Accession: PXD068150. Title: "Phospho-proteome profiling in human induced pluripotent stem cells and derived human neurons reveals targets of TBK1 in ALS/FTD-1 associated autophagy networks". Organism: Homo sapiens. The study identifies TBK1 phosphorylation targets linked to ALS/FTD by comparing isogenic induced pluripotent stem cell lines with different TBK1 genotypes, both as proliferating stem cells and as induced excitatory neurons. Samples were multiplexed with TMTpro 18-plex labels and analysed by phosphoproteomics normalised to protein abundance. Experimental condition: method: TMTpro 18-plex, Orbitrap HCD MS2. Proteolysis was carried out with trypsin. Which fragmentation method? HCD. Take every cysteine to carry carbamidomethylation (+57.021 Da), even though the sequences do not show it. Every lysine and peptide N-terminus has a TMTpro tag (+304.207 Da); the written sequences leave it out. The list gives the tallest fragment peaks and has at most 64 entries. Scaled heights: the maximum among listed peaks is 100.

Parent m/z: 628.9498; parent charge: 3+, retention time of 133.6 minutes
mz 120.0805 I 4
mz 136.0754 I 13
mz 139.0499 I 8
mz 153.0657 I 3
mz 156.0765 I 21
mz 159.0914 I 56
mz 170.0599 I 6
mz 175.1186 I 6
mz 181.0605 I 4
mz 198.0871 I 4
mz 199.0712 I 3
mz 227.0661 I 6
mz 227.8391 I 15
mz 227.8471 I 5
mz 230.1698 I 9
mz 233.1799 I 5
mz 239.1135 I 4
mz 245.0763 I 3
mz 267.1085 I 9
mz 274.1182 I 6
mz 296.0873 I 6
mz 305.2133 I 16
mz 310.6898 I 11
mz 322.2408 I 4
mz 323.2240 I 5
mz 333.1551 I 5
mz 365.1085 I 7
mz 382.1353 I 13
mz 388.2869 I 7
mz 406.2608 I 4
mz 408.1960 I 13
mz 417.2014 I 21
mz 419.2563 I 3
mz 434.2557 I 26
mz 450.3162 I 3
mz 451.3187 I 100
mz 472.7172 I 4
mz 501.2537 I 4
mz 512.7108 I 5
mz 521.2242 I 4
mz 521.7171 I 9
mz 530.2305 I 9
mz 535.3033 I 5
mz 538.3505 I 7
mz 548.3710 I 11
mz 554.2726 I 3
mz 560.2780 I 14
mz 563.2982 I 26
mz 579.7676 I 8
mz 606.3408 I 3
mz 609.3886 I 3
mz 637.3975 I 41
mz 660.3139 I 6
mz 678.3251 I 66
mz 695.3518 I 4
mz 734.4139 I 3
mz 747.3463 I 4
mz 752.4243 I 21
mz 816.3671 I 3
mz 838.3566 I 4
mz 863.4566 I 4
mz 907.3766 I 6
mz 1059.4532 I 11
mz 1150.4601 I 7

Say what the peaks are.
451.3187 is y1, 637.3975 is y2, 752.4243 is y3, 434.2557 is b1, 563.2982 is b2, 678.3251 is b3, 838.3566 is b4, 310.6898 is y2-NH3++, 734.4139 is y3-H2O, 863.4566 is y4-NH3, 660.3139 is b3-H2O, 907.3766 is b5-H3PO4, 1150.4601 is b7-H3PO4, 406.2608 is a1, 535.3033 is a2, 227.0661 is internal ED-H2O, 245.0763 is internal ED, 159.0914 is imm W, 305.2133 is intact tag

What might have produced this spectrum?
EEDCS(ph)QDWK
Reliability: very high

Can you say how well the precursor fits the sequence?
Compared with the calculated m/z (628.9492), the error amounts to +0.9 ppm.

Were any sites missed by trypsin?
Count: 0.

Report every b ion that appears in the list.
b1, b2, b3 and b4.

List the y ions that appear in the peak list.
y1, y2 and y3.